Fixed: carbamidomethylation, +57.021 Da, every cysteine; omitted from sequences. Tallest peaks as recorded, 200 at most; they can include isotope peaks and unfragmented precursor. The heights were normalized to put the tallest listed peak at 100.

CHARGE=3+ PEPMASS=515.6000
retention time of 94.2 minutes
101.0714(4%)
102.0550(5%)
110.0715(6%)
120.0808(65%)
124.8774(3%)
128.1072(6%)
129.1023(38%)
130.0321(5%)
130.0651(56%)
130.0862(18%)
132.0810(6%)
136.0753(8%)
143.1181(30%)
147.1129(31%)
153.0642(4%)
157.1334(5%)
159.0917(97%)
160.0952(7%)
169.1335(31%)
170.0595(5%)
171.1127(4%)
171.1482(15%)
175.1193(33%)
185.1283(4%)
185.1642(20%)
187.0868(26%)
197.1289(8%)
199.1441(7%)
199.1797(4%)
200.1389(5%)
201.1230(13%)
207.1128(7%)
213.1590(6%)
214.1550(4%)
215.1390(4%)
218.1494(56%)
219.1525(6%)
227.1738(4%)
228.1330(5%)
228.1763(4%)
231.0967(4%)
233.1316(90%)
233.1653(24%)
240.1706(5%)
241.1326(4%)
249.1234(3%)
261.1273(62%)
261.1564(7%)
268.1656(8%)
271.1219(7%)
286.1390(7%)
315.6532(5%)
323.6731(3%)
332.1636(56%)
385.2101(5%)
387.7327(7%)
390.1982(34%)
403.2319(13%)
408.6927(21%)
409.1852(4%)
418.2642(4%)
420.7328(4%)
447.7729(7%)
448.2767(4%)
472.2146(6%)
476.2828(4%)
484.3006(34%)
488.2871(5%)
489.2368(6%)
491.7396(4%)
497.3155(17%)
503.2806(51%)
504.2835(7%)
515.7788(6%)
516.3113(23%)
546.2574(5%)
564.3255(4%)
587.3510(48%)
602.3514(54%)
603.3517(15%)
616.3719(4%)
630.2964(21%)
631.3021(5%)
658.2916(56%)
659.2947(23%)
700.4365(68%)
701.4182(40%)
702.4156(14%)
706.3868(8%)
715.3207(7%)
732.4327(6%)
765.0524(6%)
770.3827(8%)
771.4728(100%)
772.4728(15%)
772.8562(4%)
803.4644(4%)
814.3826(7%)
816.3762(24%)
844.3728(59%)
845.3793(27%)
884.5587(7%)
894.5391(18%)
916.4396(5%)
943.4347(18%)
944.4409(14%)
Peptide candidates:
* REEGWWVVIGDAK	almost certain
Formula: C71H105N19O20
From protein: U5 small nuclear ribonucleoprotein 200 kDa helicase (Snrnp200, Q6P4T2)
Taxon: Mus musculus
Measured neutral mass: 1543.778 Da
Order taken from the database: R1-G4, G10-D11
Peaks accounted for: E immonium (102.0550), y(1)-H2O (129.1023), y(1)-NH3 (130.0862), y(1) (147.1129), W immonium (159.0917), W immonium iso1 (160.0952), y(4)-NH3 2+ (187.0868), y(2)-H2O (200.1389), y(2)-NH3 (201.1230), y(2) (218.1494), y(2) iso1 (219.1525), internal IGD (286.1390), internal VIGD (385.2101), y(4) (390.1982), b(4) (472.2146), y(5) (503.2806), y(5) iso1 (504.2835), y(6) (602.3514), y(6) iso1 (603.3517), a(5) (630.2964), a(5) iso1 (631.3021), b(5) (658.2916), b(5) iso1 (659.2947), y(7) (701.4182), y(7) iso1 (702.4156), a(6) (816.3762), b(6) (844.3728), b(6) iso1 (845.3793), b(7) (943.4347), b(7) iso1 (944.4409)

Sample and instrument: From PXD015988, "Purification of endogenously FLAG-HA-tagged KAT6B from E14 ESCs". Organism: Mus musculus. Sample details: strain: E14 embryonic stem cells; material: nuclear extract; genotype: endogenous N-terminal FLAG-HA-tagged Kat6b; treatment: FLAG affinity purification, bait KAT6B; extract: anti-FLAG pull-down eluate, in-gel trypsin digest. Proteins were digested with trypsin. Run on Orbitrap Fusion Lumos, fragmented with HCD.